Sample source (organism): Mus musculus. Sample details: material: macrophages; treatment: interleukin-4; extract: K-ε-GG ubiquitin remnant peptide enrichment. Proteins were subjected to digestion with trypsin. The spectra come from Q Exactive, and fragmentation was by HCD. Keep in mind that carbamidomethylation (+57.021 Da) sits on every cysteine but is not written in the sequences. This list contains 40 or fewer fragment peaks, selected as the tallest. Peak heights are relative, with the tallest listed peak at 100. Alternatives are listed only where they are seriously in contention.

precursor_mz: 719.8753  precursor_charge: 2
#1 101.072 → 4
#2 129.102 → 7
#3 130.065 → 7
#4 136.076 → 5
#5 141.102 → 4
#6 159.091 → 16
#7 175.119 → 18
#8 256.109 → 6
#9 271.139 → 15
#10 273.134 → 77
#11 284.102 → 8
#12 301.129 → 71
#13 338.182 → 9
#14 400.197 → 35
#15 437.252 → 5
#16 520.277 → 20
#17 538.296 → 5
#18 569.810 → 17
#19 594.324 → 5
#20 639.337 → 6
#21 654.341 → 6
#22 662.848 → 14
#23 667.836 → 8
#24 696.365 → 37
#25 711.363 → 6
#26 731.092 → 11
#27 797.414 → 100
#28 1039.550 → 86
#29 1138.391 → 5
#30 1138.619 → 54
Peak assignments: y7+ 797.414, y8+ 1039.550, a2+ 273.134, b2+ 301.129, y9+ 1138.619, y6+ 696.365, b3+ 400.197, y8++ 520.277, y1+ 175.119, y9++ 569.810, immonium W 159.091, y10++ 662.848, y2+ 338.182, b2-NH3+ 284.102, y10-NH3++ 654.341, precursor-NH3++ 711.363, immonium Y 136.076, y4+ 538.296, y3+ 437.252
Possible identities:
1) NWVK[GG]TGTTVYR | 99%
Precursor mass error: -0.3 ppm
Explained intensity: 88%
Backbone bonds with an ion: 9 of 10
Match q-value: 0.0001
From protein: Platelet glycoprotein 4 (Cd36, Q08857)
Taxon: Mus musculus
Neutral mass: 1437.736 Da
Order not fixed by the main ion series: G6-T7